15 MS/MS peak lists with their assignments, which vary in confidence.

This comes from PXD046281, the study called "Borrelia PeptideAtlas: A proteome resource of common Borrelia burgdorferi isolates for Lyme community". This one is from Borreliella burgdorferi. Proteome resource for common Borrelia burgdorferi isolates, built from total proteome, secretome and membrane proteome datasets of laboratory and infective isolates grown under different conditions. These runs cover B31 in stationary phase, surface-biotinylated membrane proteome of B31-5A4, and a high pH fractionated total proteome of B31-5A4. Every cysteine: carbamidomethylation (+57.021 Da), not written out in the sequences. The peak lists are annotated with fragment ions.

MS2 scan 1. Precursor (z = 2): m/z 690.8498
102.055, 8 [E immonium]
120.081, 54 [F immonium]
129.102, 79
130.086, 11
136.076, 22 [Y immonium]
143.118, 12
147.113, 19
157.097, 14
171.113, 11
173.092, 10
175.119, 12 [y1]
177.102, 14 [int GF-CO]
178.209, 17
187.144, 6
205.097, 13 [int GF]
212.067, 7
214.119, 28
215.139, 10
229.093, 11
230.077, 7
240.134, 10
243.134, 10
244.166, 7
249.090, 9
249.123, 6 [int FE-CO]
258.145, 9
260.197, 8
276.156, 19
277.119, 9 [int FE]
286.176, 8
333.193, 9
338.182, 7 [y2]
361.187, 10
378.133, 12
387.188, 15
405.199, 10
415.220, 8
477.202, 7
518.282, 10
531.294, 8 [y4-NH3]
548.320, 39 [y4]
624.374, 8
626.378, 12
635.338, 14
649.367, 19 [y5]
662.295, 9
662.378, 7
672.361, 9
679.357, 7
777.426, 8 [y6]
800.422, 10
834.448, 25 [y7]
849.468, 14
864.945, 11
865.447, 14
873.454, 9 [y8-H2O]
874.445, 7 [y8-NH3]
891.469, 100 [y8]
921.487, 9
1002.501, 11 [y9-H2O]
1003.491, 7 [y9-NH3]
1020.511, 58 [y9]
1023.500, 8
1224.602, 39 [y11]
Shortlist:
1. [+42.0106]-LGFEGGQTPLYR with an M+1 precursor: 90%

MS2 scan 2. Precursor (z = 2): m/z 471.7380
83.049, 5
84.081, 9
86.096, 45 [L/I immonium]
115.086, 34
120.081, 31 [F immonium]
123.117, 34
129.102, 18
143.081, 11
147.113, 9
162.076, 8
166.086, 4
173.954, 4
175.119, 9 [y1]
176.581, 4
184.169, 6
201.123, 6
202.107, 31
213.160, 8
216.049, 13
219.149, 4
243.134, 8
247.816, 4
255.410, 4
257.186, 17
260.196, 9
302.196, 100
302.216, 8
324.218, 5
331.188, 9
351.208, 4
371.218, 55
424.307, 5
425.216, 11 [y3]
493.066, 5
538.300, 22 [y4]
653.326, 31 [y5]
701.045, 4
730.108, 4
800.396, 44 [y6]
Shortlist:
1. [+42.0106]-VFDIYSR with an M+1 precursor: 90%

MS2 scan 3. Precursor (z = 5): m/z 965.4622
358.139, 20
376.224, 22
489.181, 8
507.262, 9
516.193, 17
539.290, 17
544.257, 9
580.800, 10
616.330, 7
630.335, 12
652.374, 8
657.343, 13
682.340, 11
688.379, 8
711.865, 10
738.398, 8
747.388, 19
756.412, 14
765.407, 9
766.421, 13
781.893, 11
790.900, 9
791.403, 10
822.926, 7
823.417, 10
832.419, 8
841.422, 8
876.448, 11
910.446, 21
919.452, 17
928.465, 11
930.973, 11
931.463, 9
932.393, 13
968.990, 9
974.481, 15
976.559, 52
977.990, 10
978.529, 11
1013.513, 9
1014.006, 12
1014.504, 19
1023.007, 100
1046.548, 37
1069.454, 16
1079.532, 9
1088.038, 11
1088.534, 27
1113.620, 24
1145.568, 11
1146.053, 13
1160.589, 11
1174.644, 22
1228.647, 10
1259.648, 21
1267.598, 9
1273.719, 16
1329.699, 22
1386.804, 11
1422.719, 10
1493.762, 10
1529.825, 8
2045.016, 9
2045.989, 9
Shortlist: no confident match

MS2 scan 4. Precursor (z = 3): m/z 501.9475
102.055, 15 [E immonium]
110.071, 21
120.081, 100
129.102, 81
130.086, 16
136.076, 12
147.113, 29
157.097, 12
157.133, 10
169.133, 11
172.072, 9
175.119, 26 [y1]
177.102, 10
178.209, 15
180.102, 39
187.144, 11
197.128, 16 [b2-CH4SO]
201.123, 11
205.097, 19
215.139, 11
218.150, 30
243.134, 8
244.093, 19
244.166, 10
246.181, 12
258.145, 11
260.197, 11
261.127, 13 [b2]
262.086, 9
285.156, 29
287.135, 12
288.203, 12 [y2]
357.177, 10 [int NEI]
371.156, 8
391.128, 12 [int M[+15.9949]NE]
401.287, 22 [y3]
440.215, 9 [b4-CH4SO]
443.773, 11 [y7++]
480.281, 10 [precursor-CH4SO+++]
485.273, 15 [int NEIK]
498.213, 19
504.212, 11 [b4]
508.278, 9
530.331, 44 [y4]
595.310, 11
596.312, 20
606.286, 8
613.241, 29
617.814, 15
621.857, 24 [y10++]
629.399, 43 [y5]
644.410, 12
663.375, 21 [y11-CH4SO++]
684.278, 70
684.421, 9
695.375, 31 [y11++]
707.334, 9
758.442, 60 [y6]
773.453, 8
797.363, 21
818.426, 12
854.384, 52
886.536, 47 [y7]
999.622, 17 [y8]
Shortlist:
1. LM[+15.9949]NEIKEVEIIR with an M+1 precursor: 99%

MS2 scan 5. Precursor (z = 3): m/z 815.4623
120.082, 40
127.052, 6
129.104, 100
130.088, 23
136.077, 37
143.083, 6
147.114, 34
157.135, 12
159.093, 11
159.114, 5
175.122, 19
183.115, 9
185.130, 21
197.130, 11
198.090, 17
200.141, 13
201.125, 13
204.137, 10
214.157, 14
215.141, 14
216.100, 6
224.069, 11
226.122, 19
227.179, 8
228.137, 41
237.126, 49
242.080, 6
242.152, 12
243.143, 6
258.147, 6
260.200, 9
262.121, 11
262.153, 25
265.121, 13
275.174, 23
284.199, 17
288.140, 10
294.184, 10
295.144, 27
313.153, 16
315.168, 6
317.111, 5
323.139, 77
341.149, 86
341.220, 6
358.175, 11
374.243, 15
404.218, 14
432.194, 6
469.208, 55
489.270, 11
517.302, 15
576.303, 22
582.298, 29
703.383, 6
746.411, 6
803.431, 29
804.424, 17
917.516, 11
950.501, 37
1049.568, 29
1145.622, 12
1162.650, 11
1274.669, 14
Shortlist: unassigned

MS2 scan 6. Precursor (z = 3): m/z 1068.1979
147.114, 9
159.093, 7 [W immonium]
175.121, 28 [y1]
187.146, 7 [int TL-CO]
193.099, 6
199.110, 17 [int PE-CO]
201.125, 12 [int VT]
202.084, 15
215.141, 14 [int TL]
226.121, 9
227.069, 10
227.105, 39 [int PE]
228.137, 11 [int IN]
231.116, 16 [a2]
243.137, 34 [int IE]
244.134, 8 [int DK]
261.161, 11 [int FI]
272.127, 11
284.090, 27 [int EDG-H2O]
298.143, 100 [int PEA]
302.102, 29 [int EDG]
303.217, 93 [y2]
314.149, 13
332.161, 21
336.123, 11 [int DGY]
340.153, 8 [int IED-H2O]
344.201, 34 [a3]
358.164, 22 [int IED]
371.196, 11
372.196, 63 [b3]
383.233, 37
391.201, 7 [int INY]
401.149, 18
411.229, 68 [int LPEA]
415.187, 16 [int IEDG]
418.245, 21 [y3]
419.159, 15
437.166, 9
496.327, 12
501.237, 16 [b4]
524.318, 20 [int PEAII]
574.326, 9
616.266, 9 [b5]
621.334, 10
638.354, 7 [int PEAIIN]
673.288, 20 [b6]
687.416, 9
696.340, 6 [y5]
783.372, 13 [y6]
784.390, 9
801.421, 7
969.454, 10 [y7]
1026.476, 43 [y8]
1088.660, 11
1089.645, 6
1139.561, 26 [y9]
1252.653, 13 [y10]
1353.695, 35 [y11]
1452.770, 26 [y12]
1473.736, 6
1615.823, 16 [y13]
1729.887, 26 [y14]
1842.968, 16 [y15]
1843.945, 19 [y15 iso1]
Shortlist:
1. [-17.0265]-QFIEDGYLPEAIINYVTLLGWSYDDKR with an M+1 precursor: 80%
2. [-17.0265]-QFIEDGYLPEAIIN[+0.9840]YVTLLGWSYDDKR: 10%

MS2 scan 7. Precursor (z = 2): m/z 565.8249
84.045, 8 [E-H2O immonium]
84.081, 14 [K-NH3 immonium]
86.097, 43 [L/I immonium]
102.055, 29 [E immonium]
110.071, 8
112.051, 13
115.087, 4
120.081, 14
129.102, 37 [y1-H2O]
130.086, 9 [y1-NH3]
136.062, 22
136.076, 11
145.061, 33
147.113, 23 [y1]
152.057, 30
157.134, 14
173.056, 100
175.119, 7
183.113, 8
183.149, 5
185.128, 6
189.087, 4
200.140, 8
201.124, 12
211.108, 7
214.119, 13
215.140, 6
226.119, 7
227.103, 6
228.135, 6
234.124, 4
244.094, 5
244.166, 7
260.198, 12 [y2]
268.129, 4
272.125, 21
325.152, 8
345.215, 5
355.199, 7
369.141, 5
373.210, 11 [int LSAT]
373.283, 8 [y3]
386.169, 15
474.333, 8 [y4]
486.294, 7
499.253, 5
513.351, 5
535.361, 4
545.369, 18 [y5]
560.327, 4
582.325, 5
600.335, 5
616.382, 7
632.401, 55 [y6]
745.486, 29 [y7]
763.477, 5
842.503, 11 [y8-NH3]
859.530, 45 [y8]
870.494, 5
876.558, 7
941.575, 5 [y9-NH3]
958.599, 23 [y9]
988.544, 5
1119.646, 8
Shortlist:
1. [+42.0106]-EVNLSATLIK with an M+1 precursor: 90%

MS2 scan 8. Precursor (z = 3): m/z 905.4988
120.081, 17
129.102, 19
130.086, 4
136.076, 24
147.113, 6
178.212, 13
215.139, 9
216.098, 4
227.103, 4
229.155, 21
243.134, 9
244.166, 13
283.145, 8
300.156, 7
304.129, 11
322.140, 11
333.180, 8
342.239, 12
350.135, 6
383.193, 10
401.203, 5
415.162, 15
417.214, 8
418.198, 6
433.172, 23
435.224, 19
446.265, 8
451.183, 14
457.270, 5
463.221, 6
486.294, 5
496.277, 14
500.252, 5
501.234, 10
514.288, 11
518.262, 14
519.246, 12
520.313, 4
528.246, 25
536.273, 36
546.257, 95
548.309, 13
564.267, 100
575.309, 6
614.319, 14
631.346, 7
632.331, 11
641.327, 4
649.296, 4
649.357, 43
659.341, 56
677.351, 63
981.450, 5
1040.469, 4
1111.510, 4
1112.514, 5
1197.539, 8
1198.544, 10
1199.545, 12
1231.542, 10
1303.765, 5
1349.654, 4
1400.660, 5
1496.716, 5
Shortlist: not identified

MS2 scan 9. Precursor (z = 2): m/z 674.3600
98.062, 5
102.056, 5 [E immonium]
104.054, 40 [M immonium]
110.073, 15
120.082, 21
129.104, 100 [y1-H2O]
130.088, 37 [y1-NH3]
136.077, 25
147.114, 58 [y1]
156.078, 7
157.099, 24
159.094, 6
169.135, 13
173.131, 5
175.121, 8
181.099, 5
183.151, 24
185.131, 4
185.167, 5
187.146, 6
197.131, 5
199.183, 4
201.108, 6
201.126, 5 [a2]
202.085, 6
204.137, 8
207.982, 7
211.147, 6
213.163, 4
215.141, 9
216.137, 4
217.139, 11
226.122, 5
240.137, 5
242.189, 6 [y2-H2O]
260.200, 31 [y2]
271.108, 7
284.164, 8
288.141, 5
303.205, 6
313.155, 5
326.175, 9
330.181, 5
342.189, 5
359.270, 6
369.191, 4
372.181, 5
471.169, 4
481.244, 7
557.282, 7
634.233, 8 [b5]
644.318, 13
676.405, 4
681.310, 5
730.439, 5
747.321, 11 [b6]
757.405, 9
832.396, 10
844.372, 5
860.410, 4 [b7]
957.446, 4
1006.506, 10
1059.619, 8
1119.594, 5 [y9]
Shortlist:
1. LN[+0.9840]EM[+15.9949]ELIIN[+0.9840]IK: 95%

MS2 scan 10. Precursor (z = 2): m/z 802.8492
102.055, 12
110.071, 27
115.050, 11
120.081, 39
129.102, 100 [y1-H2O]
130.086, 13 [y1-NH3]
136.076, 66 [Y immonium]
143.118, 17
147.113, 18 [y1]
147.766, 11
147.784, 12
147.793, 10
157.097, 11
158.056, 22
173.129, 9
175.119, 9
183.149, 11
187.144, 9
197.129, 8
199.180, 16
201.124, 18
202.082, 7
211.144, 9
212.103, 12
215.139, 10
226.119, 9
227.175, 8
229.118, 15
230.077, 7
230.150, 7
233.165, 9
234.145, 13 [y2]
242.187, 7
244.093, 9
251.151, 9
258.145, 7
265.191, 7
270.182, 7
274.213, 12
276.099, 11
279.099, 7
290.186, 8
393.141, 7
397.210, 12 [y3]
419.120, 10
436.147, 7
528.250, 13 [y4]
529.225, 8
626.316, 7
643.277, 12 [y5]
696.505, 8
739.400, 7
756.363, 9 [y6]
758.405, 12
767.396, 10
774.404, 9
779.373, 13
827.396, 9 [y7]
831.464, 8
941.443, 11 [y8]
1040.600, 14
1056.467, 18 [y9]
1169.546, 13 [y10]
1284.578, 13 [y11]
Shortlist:
1. [+42.0106]-NYDLDNALDMYSK with an M+1 precursor: 55%
2. [+42.0106]-N[+0.9840]YDLDNALDMYSK: 35%

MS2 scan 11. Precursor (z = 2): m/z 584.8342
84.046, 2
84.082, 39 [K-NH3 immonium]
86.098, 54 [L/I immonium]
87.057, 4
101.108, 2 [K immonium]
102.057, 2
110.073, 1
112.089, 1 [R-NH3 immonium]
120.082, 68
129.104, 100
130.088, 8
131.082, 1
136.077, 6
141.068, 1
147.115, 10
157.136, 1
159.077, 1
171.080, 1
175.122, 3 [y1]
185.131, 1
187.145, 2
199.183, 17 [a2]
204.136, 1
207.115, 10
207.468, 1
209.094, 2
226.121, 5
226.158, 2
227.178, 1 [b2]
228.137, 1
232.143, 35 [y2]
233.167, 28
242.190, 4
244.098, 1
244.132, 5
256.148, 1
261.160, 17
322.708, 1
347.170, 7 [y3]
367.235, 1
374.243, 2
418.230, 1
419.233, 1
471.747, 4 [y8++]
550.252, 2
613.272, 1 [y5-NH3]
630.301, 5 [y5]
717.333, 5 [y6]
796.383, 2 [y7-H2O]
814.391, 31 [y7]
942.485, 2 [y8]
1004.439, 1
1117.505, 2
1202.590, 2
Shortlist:
1. LIKPSPWN[+0.9840]GR: 99%

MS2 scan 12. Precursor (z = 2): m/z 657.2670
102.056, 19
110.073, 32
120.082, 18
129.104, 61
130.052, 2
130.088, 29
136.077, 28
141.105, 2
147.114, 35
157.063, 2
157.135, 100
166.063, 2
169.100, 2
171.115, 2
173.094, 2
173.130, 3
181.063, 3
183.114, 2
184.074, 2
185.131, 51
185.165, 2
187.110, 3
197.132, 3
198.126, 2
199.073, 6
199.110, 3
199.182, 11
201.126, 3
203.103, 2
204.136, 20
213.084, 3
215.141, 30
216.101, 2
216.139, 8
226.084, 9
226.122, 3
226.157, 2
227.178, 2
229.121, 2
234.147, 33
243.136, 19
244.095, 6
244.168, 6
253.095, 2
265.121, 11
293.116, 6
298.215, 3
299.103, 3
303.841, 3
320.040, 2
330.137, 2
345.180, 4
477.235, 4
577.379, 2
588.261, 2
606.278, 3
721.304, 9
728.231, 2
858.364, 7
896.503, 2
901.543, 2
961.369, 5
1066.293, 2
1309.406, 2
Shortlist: unknown

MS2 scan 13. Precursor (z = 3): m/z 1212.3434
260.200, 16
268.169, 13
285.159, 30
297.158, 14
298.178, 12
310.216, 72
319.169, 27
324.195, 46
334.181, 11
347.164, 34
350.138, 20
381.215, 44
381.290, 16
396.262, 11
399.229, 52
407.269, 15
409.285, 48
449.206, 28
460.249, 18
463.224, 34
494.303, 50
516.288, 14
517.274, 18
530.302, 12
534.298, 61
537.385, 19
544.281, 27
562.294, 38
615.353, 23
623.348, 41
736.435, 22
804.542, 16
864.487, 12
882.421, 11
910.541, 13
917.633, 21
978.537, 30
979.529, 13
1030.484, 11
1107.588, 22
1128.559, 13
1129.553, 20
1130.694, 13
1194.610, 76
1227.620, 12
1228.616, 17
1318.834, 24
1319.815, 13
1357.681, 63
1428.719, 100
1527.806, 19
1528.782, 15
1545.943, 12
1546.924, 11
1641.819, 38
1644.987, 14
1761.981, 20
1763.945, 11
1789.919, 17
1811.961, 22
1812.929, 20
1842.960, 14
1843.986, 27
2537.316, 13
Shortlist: not identified

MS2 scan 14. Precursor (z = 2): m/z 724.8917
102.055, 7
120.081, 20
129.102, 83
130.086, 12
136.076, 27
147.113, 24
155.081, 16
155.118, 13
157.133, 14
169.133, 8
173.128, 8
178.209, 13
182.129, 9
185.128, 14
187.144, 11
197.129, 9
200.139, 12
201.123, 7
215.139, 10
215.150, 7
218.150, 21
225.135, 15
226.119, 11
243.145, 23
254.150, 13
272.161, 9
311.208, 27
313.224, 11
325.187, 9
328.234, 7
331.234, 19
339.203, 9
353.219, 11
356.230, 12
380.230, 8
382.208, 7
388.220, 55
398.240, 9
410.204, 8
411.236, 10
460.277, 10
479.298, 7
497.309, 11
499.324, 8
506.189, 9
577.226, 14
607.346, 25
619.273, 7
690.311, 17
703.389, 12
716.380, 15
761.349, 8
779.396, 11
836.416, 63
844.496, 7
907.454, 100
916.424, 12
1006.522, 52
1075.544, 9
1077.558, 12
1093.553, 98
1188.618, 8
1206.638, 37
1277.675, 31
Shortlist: unknown

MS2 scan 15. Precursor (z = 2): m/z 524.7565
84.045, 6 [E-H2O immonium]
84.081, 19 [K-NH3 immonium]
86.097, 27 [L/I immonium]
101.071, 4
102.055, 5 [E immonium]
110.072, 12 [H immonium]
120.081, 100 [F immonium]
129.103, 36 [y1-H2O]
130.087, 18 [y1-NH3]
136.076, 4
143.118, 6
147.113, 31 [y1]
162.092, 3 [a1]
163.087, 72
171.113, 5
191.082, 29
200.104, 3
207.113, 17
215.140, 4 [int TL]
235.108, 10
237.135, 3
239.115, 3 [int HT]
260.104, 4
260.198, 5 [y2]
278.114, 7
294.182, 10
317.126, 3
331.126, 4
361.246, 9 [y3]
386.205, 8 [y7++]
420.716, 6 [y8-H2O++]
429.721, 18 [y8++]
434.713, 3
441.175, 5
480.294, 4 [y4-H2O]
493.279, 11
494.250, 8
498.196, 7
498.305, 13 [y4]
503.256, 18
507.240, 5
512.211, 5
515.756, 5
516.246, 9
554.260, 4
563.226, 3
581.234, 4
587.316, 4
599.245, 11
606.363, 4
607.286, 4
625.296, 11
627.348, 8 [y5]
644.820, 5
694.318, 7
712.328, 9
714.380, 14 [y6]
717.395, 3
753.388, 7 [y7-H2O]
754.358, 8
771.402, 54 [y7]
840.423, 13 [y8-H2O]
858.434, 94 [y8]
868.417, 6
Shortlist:
1. [+42.0106]-FSGSEHTLK with an M+1 precursor: 90%